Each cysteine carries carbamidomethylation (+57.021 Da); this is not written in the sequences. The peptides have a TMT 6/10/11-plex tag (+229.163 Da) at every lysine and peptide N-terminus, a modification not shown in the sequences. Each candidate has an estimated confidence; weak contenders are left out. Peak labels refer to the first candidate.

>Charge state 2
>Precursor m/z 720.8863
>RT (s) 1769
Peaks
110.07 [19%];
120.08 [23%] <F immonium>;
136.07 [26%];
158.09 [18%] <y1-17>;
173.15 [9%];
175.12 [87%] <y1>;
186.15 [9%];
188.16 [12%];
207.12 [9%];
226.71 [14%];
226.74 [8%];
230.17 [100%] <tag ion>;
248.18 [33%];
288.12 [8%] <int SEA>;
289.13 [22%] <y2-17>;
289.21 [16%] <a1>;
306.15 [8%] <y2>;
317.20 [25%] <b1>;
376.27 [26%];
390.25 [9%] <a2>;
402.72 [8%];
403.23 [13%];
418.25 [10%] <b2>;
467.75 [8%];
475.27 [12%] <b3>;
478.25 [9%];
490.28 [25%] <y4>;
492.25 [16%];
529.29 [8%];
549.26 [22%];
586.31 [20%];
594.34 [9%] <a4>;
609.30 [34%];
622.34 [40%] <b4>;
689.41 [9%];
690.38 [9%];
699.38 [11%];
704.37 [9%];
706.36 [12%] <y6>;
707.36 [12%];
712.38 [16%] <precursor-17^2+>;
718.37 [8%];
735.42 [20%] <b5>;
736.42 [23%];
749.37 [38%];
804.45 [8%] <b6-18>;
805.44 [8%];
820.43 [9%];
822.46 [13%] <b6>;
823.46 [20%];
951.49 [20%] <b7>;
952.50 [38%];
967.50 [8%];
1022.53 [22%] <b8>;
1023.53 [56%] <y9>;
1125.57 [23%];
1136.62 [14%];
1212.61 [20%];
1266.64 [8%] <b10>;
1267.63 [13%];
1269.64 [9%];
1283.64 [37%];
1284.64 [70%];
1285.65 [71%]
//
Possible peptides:
* STGFISEAIMR: 0.99
Modifications: only the fixed ones
Formula: C60[13C]4H106N15[15N]O19S
Theoretical neutral mass: 1439.7645 Da
Backbone bonds with an ion: 10 of 10
Observed mass: 1439.758 Da
Residues whose order the peaks leave open: none

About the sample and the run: Taxonomy: Arabidopsis thaliana. Whole 9-day-old seedlings treated 12 h with 5 µg/mL tunicamycin or untreated; urea lysis, TCA precipitation, trypsin digestion, TMT labelling, high-pH reverse-phase fractionation, nanoLC-MS/MS on Q Exactive Plus. Sample details: material: whole seedlings. Digested with trypsin. Fragmentation used: HCD.